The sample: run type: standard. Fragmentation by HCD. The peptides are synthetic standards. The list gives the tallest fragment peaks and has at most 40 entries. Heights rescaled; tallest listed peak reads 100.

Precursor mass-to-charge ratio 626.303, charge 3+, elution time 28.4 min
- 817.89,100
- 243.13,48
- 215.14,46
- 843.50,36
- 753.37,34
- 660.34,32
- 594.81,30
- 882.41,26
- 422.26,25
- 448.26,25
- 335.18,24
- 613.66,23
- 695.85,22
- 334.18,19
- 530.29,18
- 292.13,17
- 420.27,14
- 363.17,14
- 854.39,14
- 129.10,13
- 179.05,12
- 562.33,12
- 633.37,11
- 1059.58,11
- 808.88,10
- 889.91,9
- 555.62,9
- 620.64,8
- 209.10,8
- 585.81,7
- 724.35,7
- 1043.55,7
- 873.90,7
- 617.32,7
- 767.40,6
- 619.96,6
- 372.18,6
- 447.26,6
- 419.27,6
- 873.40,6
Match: LEEDAMESEPLAGTKTR
Probability: 0.99
Elemental formula: C77H129N21O31S; Calculated mass: 1875.8884 Da; Precursor neutral mass: 1875.887 Da; Order not fixed by the main ion series: S8-E9, P10-L11, G13-R17
Ions assigned: [(817.89, "y15²⁺"), (243.13, "b2"), (215.14, "a2"), (843.50, "y8"), (753.37, "y14²⁺"), (660.34, "y12²⁺"), (594.81, "y11²⁺"), (882.41, "y16²⁺"), (422.26, "y8²⁺"), (695.85, "y13²⁺"), (530.29, "y10²⁺"), (562.33, "y5"), (633.37, "y6"), (1059.58, "y10"), (808.88, "y15-H2O²⁺"), (585.81, "y11-H2O²⁺"), (873.90, "y16-NH3²⁺"), (372.18, "b3"), (873.40, "y16-H2O²⁺")]